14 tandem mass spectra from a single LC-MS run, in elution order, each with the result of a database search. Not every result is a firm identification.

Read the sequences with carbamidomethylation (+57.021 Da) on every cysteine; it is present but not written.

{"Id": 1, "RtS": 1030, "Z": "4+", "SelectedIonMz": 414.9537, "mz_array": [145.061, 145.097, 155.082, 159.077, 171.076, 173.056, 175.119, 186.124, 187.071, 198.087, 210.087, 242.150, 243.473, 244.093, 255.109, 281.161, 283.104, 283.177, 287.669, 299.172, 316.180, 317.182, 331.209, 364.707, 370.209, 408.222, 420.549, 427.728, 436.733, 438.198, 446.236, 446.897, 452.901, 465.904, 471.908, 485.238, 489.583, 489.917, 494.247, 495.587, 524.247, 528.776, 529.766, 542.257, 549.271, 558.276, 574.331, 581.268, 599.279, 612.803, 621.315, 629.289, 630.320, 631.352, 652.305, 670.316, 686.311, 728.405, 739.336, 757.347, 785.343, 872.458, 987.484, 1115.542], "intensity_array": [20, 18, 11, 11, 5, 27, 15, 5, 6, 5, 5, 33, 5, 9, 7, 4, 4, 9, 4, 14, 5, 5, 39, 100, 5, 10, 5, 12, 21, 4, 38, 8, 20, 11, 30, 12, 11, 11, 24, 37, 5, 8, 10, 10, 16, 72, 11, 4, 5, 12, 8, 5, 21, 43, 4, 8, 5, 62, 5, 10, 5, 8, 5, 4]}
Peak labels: none
Peptide: not identified
Neutral mass: 1655.786 Da

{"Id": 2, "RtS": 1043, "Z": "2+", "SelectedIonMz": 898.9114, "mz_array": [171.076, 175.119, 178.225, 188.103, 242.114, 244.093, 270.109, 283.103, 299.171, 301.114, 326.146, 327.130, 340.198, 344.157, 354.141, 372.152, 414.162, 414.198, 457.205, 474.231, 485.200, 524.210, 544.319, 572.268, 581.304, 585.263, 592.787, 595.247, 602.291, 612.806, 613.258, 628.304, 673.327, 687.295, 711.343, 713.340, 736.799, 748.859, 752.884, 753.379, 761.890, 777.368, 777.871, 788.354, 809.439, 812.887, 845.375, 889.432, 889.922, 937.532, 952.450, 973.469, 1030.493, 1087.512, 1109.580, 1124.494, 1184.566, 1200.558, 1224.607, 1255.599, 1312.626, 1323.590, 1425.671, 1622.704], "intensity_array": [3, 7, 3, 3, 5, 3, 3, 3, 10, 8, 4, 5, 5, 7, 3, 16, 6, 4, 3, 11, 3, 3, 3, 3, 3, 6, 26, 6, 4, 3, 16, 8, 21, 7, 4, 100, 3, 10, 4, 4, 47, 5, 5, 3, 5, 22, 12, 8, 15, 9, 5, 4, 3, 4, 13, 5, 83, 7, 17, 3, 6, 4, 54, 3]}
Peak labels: 713.340 y16^2; 1184.566 y13; 1425.671 y16; 592.787 y13^2; 812.887 y19^2; 673.327 y7; 372.152 b5; 613.258 b8; 845.375 y9; 474.231 y4; 748.859 y17^2; 301.114 b4; 628.304 y14^2; 344.157 y3-NH3; 175.119 y1; 1312.626 y15; 595.247 b8-H2O; 585.263 y6-NH3; 777.871 y18^2 iso1; 242.114 int. GAP[+15.9949]; 777.368 y18^2; 1124.494 b14; 340.198 int. PGGK; 952.450 b12; 1087.512 y12; 1323.590 b17; 602.291 y6; 973.469 y10; 244.093 b3; 788.354 y8; 1030.493 y11; 1255.599 y14; 524.210 b7-H2O; 283.103 b4-H2O; 457.205 y4-NH3; 354.141 b5-H2O; 171.076 int. P[+15.9949]G; 485.200 b6; 1622.704 b20
Peptide: GDAGAP[+15.9949]GAPGGKGDAGAP[+15.9949]GER [favoured]
Neutral mass: 1795.808 Da

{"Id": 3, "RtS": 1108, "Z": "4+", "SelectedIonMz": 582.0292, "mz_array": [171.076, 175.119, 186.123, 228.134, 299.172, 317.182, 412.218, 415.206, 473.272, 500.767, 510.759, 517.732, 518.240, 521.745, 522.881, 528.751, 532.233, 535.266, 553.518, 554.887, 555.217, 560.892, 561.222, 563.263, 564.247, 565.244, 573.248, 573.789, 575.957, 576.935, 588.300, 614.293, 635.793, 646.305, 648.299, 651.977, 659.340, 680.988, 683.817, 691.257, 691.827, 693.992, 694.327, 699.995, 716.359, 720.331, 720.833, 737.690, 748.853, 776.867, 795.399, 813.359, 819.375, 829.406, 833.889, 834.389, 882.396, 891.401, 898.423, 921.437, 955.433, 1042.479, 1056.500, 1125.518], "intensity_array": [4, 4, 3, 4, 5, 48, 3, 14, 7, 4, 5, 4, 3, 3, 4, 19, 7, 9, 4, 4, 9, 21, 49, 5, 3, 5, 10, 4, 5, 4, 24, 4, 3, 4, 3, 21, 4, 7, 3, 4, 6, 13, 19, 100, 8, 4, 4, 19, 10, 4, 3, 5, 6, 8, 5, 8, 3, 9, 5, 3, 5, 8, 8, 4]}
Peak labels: 699.995 y23^3; 317.182 y3; 588.300 y6; 651.977 y21^3; 528.751 y12^2; 737.690 y24^3; 415.206 y9^2; 748.853 b17^2; 1056.500 y12; 834.389 b19^2 iso1; 716.359 y8; 829.406 y9; 680.988 y22^3; 473.272 y5; 691.827 b15^2; 299.172 y3-H2O; 833.889 b19^2; 171.076 int. P[+15.9949]G; 659.340 y7; 553.518 y24^4; 228.134 b3; 614.293 y20^3; 412.218 int. P[+15.9949]GP[+15.9949]K; 186.123 y2-H2O
Peptide: GGLGSP[+15.9949]GP[+15.9949]KGDKGEP[+15.9949]GGP[+15.9949]GADGVP[+15.9949]GK [uncertain]
Neutral mass: 2324.088 Da

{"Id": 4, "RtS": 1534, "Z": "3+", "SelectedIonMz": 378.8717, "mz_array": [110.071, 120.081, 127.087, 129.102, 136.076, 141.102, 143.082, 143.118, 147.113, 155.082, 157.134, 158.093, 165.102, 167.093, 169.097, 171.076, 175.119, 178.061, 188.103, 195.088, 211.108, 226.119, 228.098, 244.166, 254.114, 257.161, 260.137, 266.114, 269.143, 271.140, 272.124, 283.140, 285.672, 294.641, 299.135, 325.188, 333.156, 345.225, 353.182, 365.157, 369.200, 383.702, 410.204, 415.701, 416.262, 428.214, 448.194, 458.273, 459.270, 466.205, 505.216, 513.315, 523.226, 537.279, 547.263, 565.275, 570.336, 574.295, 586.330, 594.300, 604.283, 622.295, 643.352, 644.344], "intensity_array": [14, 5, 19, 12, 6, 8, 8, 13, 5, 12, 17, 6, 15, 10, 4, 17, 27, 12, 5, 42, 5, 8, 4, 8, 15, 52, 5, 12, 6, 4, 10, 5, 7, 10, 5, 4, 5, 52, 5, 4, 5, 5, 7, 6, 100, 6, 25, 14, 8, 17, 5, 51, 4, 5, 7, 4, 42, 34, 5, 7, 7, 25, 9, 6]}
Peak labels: 345.225 y3; 257.161 y5^2; 513.315 y5; 570.336 y6; 175.119 y1; 622.295 b8; 127.087 a2; 155.082 b2; 226.119 int. GPA; 285.672 y6^2; 604.283 b8-H2O; 594.300 a8; 547.263 b7-H2O; 158.093 y1-NH3; 283.140 int. GPAG; 537.279 a7; 565.275 b7
Peptide: PGPAGANGAPGLR [uncertain]; PGPAGANGPAGLR [outside chance]
Neutral mass: 1133.593 Da

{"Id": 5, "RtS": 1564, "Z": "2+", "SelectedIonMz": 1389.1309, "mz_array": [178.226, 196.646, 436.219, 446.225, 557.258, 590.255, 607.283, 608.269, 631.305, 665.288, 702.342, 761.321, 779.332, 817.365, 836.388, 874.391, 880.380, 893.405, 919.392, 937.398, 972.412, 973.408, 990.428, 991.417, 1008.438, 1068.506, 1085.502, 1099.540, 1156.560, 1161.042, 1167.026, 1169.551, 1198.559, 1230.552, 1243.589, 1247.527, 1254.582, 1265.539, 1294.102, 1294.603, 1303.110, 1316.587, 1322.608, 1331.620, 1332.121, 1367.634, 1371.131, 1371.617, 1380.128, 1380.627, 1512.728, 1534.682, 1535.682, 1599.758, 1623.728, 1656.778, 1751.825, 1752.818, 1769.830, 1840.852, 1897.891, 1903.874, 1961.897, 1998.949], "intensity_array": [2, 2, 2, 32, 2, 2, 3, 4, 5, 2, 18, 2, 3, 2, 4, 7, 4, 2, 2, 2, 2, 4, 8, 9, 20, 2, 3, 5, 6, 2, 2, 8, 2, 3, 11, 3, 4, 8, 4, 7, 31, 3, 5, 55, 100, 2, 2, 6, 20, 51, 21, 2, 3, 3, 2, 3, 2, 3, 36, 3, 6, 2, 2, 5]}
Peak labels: 1332.121 y30^2 iso1; 1331.620 y30^2; 1380.627 precursor-NH3^2; 1769.830 y19; 446.225 y4; 1303.110 y29^2; 1512.728 y16; 1380.128 precursor-H2O^2; 1008.438 b12; 702.342 y7; 1243.589 y13; 991.417 b12-NH3; 1265.539 b15; 1169.551 y26^2; 990.428 b12-H2O; 1294.603 y29-NH3^2; 874.391 y9; 1156.560 y12; 1897.891 y21; 1099.540 y11; 631.305 y6; 1998.949 y22; 1322.608 y30-H2O^2; 1254.582 y28^2; 1294.102 y29-H2O^2; 880.380 b10; 608.269 b7; 1247.527 b15-H2O; 779.332 b9; 1535.682 b18 iso1; 1085.502 y24^2; 1752.818 y19-NH3; 1840.852 y20; 1656.778 y18; 1599.758 y17; 1903.874 b22; 665.288 b8; 937.398 b11; 1534.682 b18; 817.365 y8; 590.255 b7-H2O; 1161.042 y26-NH3^2; 1751.825 y19-H2O; 761.321 b9-H2O; 557.258 y5-NH3; 919.392 b11-H2O; 436.219 int. PP[+15.9949]GPA
Peptide: DGPP[+15.9949]GPAGNTGAP[+15.9949]GSP[+15.9949]GVSGPKGDAGQP[+15.9949]GEK [favoured]
Neutral mass: 2776.247 Da

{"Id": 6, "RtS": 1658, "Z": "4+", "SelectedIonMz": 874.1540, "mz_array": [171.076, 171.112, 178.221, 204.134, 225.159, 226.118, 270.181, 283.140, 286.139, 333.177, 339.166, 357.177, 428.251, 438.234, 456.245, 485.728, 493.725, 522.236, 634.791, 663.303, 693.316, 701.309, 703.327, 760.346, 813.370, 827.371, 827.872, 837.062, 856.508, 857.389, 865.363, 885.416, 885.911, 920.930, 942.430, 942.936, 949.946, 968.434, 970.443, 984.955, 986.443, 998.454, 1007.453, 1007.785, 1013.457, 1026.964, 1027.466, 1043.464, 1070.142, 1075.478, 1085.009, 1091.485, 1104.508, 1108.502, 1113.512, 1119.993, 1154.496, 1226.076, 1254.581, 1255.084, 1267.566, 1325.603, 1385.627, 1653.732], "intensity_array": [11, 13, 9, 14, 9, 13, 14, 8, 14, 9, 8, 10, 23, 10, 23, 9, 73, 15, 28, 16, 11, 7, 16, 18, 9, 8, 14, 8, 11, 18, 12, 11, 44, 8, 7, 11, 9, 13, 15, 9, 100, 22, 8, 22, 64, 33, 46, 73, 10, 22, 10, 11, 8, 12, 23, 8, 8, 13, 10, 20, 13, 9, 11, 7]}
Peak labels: 986.443 y10; 493.725 y10^2; 1043.464 y11; 1013.457 y33^3; 634.791 y13^2; 1113.512 b25^2; 456.245 b5; 428.251 a5; 1075.478 y35^3; 1255.084 b28^2 iso1; 760.346 y8; 663.303 y14^2; 703.327 y7; 522.236 y11^2; 827.872 y18^2 iso1; 270.181 b3; 204.134 y2; 286.139 int. VGE; 226.118 int. PQ; 968.434 y10-H2O; 1226.076 b27^2; 171.112 b2; 1108.502 y36^3; 171.076 int. P[+15.9949]G; 1085.009 b24^2; 1254.581 b28^2; 438.234 b5-H2O; 1325.603 y14; 333.177 y3; 827.371 y18^2; 283.140 int. GPQ; 1154.496 y12-NH3; 1104.508 b25-H2O^2; 920.930 b20^2; 1653.732 y18
Peptide: GLVGEP[+15.9949]GP[+15.9949]AGSKGESGNKGEP[+15.9949]GSAGPQGP[+15.9949]P[+15.9949]GPSGEEGK [outside chance]
Neutral mass: 3492.587 Da

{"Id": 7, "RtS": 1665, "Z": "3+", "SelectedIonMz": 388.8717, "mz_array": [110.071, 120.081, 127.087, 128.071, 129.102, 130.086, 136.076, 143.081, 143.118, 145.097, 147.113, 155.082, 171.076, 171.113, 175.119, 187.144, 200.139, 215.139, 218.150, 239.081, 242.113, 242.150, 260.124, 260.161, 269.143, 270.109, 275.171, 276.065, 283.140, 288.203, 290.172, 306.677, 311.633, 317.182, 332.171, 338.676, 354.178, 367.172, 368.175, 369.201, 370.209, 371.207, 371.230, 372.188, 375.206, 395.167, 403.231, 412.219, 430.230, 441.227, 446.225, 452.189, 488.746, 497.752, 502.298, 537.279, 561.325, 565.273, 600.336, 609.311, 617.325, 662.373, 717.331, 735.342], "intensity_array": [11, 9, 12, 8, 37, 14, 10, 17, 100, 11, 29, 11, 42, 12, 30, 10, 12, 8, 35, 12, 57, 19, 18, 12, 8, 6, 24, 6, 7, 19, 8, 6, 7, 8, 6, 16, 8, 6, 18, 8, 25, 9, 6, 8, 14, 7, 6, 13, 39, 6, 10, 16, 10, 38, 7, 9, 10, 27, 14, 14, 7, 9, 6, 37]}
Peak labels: 143.118 a2; 430.230 y4; 497.752 y10^2; 129.102 y1-H2O; 147.113 y1; 565.273 b6; 242.150 y2-H2O; 452.189 int. P[+15.9949]GSHG; 130.086 y1-NH3; 600.336 y6; 412.219 y4-H2O; 171.113 b2; 260.161 y2; 110.071 imm(H); 488.746 y10-H2O^2; 537.279 a6; 317.182 y3; 369.201 y7^2; 283.140 b6^2; 395.167 int. P[+15.9949]GSH; 441.227 y9^2; 332.171 y10^3
Peptide: GIP[+15.9949]GSHGLP[+15.9949]GP[+15.9949]K [probable]
Formula: C50H81N15O17; Calculated mass: 1163.5935 Da; Error: -0.2 ppm; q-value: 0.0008; Protein match: Collagen alpha-1(X) chain (COL10A1, Q03692); Neutral mass: 1163.593 Da; Order not fixed by the main ion series: G1-I2, G4-S5, G7-L8

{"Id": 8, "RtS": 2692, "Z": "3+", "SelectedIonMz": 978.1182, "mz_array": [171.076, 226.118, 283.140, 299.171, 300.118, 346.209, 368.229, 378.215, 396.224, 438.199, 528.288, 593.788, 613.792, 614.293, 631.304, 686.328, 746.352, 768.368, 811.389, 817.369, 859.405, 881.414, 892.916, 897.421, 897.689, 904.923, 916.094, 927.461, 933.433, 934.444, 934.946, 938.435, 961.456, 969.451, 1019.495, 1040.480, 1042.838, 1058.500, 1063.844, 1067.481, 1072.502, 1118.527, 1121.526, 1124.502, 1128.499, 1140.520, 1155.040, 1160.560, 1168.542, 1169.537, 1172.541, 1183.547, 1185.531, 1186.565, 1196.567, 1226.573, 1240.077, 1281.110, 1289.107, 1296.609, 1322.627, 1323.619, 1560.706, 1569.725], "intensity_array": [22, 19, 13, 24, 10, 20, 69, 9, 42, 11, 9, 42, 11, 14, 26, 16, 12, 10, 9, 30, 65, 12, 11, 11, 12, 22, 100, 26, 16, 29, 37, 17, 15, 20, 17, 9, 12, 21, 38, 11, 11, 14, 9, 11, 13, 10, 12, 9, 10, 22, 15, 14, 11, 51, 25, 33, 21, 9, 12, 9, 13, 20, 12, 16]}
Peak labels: 916.094 y31^3; 1186.565 y13; 593.788 y13^2; 817.369 y9; 631.304 y7; 904.923 y20^2; 1169.537 y13-NH3; 1240.077 y28^2; 346.209 y4; 226.118 int. GPA; 933.433 y21^2; 686.328 y15^2; 1183.547 y27^2; 283.140 int. GPAG; 1155.040 y26^2; 438.199 int. P[+15.9949]GPP[+15.9949]G; 1067.481 b12; 1124.502 b13; 300.118 b3; 1296.609 y14-H2O
Peptide: GEP[+15.9949]GPP[+15.9949]GPAGFAGPPGADGQP[+15.9949]GAKGEP[+15.9949]GDAGAK [uncertain]
Neutral mass: 2931.333 Da

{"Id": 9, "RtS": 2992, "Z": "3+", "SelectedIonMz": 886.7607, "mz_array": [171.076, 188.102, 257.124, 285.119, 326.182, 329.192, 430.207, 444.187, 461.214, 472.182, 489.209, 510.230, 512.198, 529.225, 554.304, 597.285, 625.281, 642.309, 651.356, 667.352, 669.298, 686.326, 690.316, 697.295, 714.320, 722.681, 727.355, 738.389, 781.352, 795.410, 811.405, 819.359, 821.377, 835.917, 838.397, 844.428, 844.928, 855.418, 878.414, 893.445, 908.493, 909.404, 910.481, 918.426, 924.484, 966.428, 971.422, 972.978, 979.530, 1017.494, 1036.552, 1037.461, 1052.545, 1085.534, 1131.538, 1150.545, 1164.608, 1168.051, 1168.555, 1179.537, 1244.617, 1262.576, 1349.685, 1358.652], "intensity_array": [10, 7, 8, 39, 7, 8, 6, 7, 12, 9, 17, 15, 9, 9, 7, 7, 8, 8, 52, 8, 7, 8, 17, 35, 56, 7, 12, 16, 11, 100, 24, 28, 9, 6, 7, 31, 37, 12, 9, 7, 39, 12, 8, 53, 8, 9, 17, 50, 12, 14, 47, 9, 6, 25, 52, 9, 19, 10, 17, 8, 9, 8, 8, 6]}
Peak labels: 795.410 y9; 714.320 b8; 651.356 y7; 972.978 y22^2; 1036.552 y12; 908.493 y10; 285.119 int. P[+15.9949]GN; 844.928 y19^2 iso1; 697.295 b8-NH3; 844.428 y19^2; 1085.534 y25^2; 1164.608 y13; 489.209 b5; 971.422 b11; 738.389 y8; 510.230 int. P[+15.9949]GNPGA; 461.214 a5; 979.530 y11; 171.076 int. P[+15.9949]G; 472.182 b5-NH3; 686.326 a8; 257.124 int. QQ; 329.192 y3; 1349.685 y15; 326.182 y7^2; 554.304 y6; 835.917 y19-NH3^2
Peptide: GFP[+15.9949]GNPGAP[+15.9949]GSP[+15.9949]GPAGQQGAIGSPGPAGPR [outside chance]
Neutral mass: 2657.260 Da

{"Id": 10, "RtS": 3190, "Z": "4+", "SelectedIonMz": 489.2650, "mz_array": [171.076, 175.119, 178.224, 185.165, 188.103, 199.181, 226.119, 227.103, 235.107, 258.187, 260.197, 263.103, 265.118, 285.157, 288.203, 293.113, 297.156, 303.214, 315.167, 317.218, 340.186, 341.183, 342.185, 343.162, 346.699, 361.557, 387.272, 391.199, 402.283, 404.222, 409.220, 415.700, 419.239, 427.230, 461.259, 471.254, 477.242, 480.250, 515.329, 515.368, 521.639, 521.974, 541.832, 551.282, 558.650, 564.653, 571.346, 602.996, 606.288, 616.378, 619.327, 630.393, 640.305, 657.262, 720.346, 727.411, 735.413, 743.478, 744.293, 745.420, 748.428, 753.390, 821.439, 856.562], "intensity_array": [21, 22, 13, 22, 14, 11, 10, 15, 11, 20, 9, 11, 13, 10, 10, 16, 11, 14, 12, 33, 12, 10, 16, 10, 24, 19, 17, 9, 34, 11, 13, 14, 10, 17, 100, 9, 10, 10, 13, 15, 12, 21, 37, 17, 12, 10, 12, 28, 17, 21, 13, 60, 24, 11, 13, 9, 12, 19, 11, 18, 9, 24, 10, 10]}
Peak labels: 630.393 y5; 541.832 y9^2; 402.283 y3; 602.996 y15^3; 175.119 y1; 521.974 y13^3 iso1; 258.187 y4^2; 361.557 y9^3; 743.478 y6; 551.282 b14^3; 606.288 b10^2; 515.368 y4; 303.214 y2; 720.346 b12^2; 521.639 y13^3; 340.186 int. PEI; 263.103 b2; 235.107 a2; 657.262 b5; 744.293 b6; 856.562 y7; 564.653 y14^3
Peptide: FDEHQSKPEILN[+0.9840]LVKR [secure]
Formula: C87H140N24O27; Calculated mass: 1953.0320 Da; Error: -0.6 ppm; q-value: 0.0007; Protein match: Collagen alpha-3(VI) chain (COL6A3, P12111); Neutral mass: 1953.031 Da; Order not fixed by the main ion series: H4-Q5, P8-E9

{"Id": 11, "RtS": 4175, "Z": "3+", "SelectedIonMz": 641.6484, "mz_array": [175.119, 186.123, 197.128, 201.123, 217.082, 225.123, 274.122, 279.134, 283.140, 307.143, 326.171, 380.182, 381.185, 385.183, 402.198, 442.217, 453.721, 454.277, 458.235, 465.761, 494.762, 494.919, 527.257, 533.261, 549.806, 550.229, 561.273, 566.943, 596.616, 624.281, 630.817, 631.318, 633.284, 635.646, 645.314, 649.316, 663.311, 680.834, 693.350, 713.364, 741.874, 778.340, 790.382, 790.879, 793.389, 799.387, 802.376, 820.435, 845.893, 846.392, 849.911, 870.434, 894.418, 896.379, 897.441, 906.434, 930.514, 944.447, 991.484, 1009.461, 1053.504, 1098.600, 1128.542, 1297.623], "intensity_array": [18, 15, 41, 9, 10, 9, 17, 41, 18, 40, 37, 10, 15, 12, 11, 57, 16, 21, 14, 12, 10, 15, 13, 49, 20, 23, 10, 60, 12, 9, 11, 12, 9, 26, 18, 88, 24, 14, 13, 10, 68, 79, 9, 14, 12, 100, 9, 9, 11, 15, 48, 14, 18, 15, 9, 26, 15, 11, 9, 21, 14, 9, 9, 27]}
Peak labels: 649.316 y10^2; 778.340 y6; 741.874 y12^2; 307.143 y2; 326.171 b3-H2O; 1297.623 y10; 635.646 precursor-H2O^3; 906.434 y7; 663.311 y5; 550.229 y4; 283.140 int. N[-17.0265]GK; 453.721 y7^2; 1053.504 y8; 790.879 y13^2 iso1; 870.434 b8; 527.257 y8^2; 631.318 b11^2 iso1; 630.817 b11^2; 713.364 y11^2; 897.441 y15^2; 790.382 y13^2; 225.123 b2-H2O
Peptide: EITN[-17.0265]GKPFFKDINECK [favoured]
Neutral mass: 1921.923 Da

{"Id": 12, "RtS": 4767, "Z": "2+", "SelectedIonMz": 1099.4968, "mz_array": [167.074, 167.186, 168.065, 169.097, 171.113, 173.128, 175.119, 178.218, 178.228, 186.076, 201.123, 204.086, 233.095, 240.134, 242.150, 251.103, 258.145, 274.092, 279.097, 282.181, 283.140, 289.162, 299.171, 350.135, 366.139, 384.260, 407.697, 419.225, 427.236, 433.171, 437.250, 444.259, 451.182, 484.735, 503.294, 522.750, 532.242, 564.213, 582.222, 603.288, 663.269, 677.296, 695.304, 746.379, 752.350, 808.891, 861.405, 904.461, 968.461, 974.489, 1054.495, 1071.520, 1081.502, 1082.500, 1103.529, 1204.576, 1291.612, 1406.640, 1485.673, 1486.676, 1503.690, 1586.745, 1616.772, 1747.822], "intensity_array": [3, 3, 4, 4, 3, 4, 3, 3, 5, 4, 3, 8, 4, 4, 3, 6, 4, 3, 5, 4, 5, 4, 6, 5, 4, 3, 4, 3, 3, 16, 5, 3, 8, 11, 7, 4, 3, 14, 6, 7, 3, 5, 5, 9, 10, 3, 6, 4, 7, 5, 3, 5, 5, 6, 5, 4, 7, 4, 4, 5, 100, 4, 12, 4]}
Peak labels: 1503.690 y13; 433.171 b4-H2O; 564.213 b5-H2O; 1616.772 y14; 752.350 y13^2; 746.379 y6; 451.182 b4; 1291.612 y11; 503.294 y4; 582.222 b5; 861.405 y7; 251.103 a2; 974.489 y8; 279.097 b2; 1103.529 y9; 350.135 b3; 1486.676 y13-NH3; 695.304 b6; 677.296 b6-H2O; 1747.822 y15; 1485.673 y13-H2O; 1204.576 y10; 1406.640 y12; 233.095 int. TM; 289.162 y2; 808.891 y14^2; 175.119 y1
Peptide: DYATMLPDSTEIDQDTINR [secure]
Formula: C91H144N24O37S; Calculated mass: 2196.9845 Da; Error: -2.5 ppm; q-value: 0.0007; Protein match: Collagen alpha-2(VI) chain (COL6A2, P12110); Neutral mass: 2196.979 Da; Order not fixed by the main ion series: D1-Y2, Q14-D15, T16-I17

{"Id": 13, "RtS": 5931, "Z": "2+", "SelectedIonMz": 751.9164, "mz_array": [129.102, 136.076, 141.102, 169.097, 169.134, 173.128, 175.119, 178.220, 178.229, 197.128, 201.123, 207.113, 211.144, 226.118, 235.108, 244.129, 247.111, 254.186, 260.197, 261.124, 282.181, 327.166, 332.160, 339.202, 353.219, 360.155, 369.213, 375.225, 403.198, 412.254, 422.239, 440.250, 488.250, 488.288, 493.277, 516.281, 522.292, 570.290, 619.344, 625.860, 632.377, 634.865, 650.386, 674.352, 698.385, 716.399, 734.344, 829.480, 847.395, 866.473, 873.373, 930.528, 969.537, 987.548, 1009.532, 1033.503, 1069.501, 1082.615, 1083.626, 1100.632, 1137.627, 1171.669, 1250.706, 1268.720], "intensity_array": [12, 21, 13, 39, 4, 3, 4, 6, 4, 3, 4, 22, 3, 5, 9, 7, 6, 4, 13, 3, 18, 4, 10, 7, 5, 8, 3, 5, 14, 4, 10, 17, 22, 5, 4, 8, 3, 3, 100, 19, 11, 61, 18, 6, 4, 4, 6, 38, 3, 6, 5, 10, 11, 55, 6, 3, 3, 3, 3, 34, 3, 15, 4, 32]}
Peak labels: 619.344 y5; 634.865 y12^2; 987.548 y9; 169.097 int. PA; 829.480 y7; 1100.632 y10; 1268.720 y12; 207.113 a2; 488.250 int. PFDK; 136.076 imm(Y); 625.860 y12-H2O^2; 282.181 int. PAI; 440.250 int. PAIGT; 1171.669 y11; 403.198 b4; 260.197 y2; 141.102 int. PA-CO; 969.537 y9-H2O; 332.160 b3; 930.528 y8; 235.108 b2; 516.281 b5; 360.155 int. PFD; 339.202 int. PAIG; 244.129 int. DK; 674.352 b7; 866.473 b9-H2O; 488.288 a5; 375.225 y3; 698.385 int. PIPFDK; 1250.706 y12-H2O; 716.399 y13^2; 522.292 y4; 570.290 int. PIPFD; 1083.626 y10-H2O iso1; 1082.615 y10-H2O; 261.124 int. YP; 369.213 int. IGTP; 211.144 int. PI
Peptide: AYPAIGTPIPFDKI [secure]
Formula: C73H111N15O19; Calculated mass: 1501.8181 Da; Error: +0.1 ppm; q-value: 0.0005; Protein match: Collagen alpha-1(X) chain (COL10A1, Q03692); Neutral mass: 1501.818 Da; Order not fixed by the main ion series: P8-I9, K13-I14

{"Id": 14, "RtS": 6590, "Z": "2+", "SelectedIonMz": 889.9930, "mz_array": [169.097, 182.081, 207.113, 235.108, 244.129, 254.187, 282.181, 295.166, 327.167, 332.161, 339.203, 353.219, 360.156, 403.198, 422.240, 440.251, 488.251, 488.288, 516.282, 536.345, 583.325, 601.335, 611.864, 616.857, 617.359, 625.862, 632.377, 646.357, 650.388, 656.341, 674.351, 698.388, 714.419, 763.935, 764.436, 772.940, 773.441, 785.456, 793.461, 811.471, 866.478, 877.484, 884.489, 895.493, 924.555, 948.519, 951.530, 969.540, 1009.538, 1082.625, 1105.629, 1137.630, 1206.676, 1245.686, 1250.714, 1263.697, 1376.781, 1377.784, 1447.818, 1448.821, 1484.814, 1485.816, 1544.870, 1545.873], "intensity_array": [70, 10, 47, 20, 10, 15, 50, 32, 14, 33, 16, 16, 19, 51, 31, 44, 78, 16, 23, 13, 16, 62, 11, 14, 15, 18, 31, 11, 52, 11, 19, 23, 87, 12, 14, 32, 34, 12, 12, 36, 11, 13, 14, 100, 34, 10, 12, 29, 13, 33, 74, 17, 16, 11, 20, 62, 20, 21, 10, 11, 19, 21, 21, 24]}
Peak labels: 895.493 y7; 714.419 int. PFDKIL; 488.251 int. PFDK; 1105.629 y9; 601.335 int. PFDKI; 1263.697 y11; 403.198 b4; 282.181 int. PAI; 207.113 a2; 440.251 int. PAIGT; 773.441 y14^2 iso1; 332.161 b3; 772.940 y14^2; 295.166 y2; 1545.873 y14 iso1; 516.282 b5; 698.388 int. PIPFDK; 1544.870 y14; 1485.816 b14 iso1; 1377.784 y12 iso1; 235.108 b2; 1376.781 y12; 360.156 int. PFD; 674.351 b7; 1484.814 b14; 339.203 int. PAIG; 488.288 a5; 1206.676 y10; 884.489 b9; 764.436 y14-H2O^2 iso1; 877.484 y7-H2O; 536.345 y4; 763.935 y14-H2O^2; 656.341 b7-H2O; 866.478 b9-H2O; 1448.821 y13 iso1; 646.357 a7; 1245.686 y11-H2O; 1447.818 y13; 182.081 y1
Peptide: AYPAIGTPIPFDKILY [secure]
Formula: C88H131N17O22; Calculated mass: 1777.9655 Da; Error: +3.4 ppm; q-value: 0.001; Protein match: Collagen alpha-1(X) chain (COL10A1, Q03692); Neutral mass: 1777.971 Da; Order not fixed by the main ion series: A1-Y2, P8-I9, P10-D12, K13-I14

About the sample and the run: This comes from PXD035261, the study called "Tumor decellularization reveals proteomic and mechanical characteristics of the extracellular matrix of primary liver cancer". The material is from Homo sapiens. The digest was prepared with trypsin. Acquired on Orbitrap Fusion Lumos with HCD.